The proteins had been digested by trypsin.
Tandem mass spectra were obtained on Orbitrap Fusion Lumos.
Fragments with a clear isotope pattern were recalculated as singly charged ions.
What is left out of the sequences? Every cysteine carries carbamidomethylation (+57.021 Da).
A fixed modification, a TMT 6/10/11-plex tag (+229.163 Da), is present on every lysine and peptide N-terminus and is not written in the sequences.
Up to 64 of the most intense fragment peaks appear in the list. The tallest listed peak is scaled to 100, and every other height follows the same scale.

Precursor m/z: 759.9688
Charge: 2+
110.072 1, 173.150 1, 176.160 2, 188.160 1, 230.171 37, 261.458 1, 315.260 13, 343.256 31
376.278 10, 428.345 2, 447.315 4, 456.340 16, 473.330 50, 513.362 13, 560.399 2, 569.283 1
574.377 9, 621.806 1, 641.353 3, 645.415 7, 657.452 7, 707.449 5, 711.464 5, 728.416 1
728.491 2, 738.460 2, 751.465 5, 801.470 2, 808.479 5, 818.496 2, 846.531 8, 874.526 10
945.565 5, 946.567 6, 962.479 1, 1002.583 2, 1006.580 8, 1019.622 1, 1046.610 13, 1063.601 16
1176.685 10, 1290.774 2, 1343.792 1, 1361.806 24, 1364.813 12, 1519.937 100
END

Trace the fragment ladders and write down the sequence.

For precursor m/z 759.9688 and charge 2+: neutral mass 1517.923 Da.

y series, C-terminal residue first, counted from water plus a proton (19.018):
y1 376.278: +357.260 = K(+229.16)
y2 473.330: +97.052 = P
y3 574.377: +101.047 = T
y4 645.415: +71.038 = A
y5 808.479: +163.064 = Y
y7 1006.580: +198.101 = a mass that would fit P + T
y8 1063.601: +57.021 = G
y9 1176.685: +113.084 = L/I
End of the y ladder to MH+: 342.25 = L/I with the terminal +229.16

b series (read from the N-terminus; start 1.007, a proton):
b1 343.256: +342.249 = L/I with the terminal +229.16
b2 456.340: +113.084 = L/I
b3 513.362: +57.022 = G
b5 711.464: +198.102 = a mass that would fit P + T
b6 874.526: +163.062 = Y
b7 945.565: +71.039 = A
b8 1046.610: +101.045 = T
What is left from the last b ion to MH+ less water: 454.31 = a mass that would fit K(+229.16) + P

The steps fix LLG[gap 198.102]YATPK, where a mass stands for residues that they leave open. I and L are not distinguished.

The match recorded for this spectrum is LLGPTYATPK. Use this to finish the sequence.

198.102 Da is PT, whose residues add up to 198.100.
Peptide mass: 1517.922 Da (calculated).

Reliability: confident, 99%
Peaks accounted for: {"230.171": "whole tag", "315.260": "a1", "343.256": "b1", "376.278": "y1", "428.345": "a2", "456.340": "b2", "473.330": "y2", "513.362": "b3", "574.377": "y3", "645.415": "y4", "711.464": "b5", "808.479": "y5", "846.531": "a6", "874.526": "b6", "945.565": "b7", "1006.580": "y7", "1046.610": "b8", "1063.601": "y8", "1176.685": "y9"}